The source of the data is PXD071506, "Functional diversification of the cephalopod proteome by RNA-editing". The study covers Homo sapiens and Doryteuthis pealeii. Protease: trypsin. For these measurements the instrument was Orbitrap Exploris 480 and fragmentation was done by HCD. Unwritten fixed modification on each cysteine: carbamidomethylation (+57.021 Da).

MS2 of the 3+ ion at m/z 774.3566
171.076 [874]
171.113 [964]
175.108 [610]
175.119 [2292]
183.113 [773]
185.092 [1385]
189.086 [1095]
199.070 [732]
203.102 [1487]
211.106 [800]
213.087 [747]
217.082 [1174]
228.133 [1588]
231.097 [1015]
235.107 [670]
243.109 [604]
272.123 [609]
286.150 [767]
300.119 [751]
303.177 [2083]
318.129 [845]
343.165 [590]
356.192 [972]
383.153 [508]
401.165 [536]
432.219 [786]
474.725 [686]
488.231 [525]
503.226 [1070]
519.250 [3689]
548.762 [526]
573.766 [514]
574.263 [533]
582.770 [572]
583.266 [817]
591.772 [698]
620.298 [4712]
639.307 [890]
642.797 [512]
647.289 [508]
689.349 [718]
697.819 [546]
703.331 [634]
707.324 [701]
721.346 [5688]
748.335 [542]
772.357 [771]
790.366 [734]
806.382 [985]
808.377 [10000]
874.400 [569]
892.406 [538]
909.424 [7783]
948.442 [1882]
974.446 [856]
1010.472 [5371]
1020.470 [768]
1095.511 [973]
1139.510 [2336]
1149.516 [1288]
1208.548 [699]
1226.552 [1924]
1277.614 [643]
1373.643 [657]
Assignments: 171.076 [internal-ST-H2O] | 175.108 [internal-TT-CO] | 175.119 [y1] | 185.092 [internal-TT-H2O] | 189.086 [internal-ST] | 199.070 [internal-SE-H2O] | 203.102 [internal-TT] | 211.106 [b2-NH3] | 213.087 [internal-TE-H2O] | 217.082 [internal-SE] | 228.133 [b2] | 231.097 [internal-TE] | 235.107 [internal-FS] | 243.109 [internal-NQ] | 286.150 [y2-NH3] | 300.119 [internal-STE-H2O] | 303.177 [y2] | 318.129 [internal-STE] | 356.192 [b3] | 432.219 [y3] | 474.725 [b8^2] | 503.226 [b4] | 519.250 [y4] | 582.770 [b10-H2O^2] | 583.266 [b10-NH3^2] | 591.772 [b10^2] | 620.298 [y5] | 647.289 [b11-H2O^2] | 697.819 [b12-H2O^2] | 703.331 [y6-H2O] | 721.346 [y6] | 748.335 [b13-H2O^2] | 790.366 [y7-H2O] | 808.377 [y7] | 892.406 [y8-NH3] | 909.424 [y8] | 948.442 [b8] | 1010.472 [y9] | 1095.511 [b9] | 1139.510 [y10] | 1226.552 [y11]
Best match: LNQM(+15.99)KSTEFSETTSTTSEQR
Posterior probability: 0.99
Alternatives: none found
Formula: C93H153N27O40S; Share of listed intensity explained: 82%; Bond coverage: 15 of 19; Protein match: Clathrin assembly protein AP180 (AP180, Q9U6M6); Neutral mass: 2320.048 Da; Stretches of unproven order: L1-N2, K5-E8